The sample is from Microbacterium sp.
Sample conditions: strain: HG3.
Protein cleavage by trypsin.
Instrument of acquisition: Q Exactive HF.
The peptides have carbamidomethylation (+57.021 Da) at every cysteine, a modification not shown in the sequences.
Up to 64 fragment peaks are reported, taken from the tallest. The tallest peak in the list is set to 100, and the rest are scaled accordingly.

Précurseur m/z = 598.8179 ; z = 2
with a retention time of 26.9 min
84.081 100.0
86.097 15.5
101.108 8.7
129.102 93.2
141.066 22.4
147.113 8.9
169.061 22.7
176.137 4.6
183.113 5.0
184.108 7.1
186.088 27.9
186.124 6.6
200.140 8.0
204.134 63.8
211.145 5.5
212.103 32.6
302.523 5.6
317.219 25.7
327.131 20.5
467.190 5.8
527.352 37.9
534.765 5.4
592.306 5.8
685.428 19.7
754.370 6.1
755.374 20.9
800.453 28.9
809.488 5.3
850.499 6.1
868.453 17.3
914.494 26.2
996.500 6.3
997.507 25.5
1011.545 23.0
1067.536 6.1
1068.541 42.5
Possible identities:
* ANPNDGTPLIGK | 0.99
Formula: C51H85N15O18
Calculated monoisotopic mass: 1195.6197 Da
Mass error: +1.3 ppm
Explained intensity: 68%
Bonds covered: 8 of 11
Measured neutral mass: 1195.621 Da
Labelled peaks:
| m/z | ion |
|---|---|
| 84.081 | imm(K-NH3) |
| 129.102 | y1-H2O+ |
| 204.134 | y2+ |
| 527.352 | y5+ |
| 800.453 | y8+ |
| 186.088 | b2+ |
| 914.494 | y9+ |
| 317.219 | y3+ |
| 1011.545 | y10+ |
| 169.061 | b2-NH3+ |
| 327.131 | int(PND) |
| 685.428 | y7+ |
| 86.097 | imm(L/I) |
| 147.113 | y1+ |
| 101.108 | imm(K) |
| 186.124 | y2-H2O+ |